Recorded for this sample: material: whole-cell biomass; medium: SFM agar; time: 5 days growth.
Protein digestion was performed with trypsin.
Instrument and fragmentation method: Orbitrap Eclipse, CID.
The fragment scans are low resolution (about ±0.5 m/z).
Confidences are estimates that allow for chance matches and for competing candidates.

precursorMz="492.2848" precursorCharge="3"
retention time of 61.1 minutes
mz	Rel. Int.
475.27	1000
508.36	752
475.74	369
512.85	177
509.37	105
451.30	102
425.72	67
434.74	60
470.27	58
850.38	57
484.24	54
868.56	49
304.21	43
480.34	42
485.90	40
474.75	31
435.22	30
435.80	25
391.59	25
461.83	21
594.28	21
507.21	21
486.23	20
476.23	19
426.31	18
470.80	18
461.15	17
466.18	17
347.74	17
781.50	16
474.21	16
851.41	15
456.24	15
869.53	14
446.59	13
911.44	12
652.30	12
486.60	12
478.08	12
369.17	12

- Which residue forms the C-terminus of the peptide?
  Lysine, written K.

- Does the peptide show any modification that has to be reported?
  Yes, record a TMTpro tag on the N-terminus and a TMTpro tag on K8.

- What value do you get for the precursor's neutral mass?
  With 1.00728 as the proton mass, (m/z − 1.00728) × 3 = 1473.833 Da.

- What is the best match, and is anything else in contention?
  - (tmtpro)-EFAESVGK(tmtpro) 0.99

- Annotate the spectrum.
  y3(2+) = 304.21; b4(2+) = 391.59; b5(2+) = 434.74; y1 = 451.30; b6-H2O(2+) = 475.27; b6(2+) = 484.24; y2 = 508.36; y2 M+1 = 509.37; b5 = 868.56; b5 M+1 = 869.53

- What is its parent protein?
  3-hydroxybutyryl-CoA dehydrogenase, 3-hydroxyacyl-CoA dehydrogenase (KY5_5502, A0A291QFE2), residues 168 to 175; the same sequence is also encoded elsewhere (other genes: 1).